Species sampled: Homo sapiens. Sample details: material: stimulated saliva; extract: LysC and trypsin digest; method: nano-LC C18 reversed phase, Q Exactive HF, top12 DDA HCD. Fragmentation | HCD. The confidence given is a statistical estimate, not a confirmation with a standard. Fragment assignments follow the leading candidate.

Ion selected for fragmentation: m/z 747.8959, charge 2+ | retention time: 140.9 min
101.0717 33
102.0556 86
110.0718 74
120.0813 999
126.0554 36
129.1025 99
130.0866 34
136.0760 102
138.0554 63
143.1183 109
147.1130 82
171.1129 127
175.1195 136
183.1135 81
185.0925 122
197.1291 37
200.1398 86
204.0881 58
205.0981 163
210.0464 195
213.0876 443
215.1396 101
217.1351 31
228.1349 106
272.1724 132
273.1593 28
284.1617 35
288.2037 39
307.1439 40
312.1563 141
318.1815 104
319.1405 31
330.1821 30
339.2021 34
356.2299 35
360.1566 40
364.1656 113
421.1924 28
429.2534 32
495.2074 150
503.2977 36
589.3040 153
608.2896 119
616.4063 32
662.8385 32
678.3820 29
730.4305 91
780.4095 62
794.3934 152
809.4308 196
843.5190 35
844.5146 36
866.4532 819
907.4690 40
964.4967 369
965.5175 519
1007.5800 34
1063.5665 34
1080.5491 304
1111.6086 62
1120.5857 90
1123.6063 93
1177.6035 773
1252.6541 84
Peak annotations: y1 147.11, y2 307.14, y3 364.17, y4 495.21, y5 608.29, y7 794.39, y8 907.47, y9 964.50, y10 1063.57, y11 1120.59, y12 1177.60, y12²⁺ 589.30, b2 205.10, b3 318.18, y1-H2O 129.10, y1-NH3 130.09, internal GLG 228.13, imm F 120.08
Putative peptide: FGLGGVGLSVIMGC[Carbamidomethyl]K
Probability: 99%
Monoisotopic mass: 1493.7734 Da | Precursor mass error: +2.5 ppm | Intensity explained: 42% | Source protein: All-trans-retinol dehydrogenase [NAD(+)] ADH7 (ADH7, P40394) | Species: Homo sapiens | Order not shown by the fragments: F1-G2, S9-V10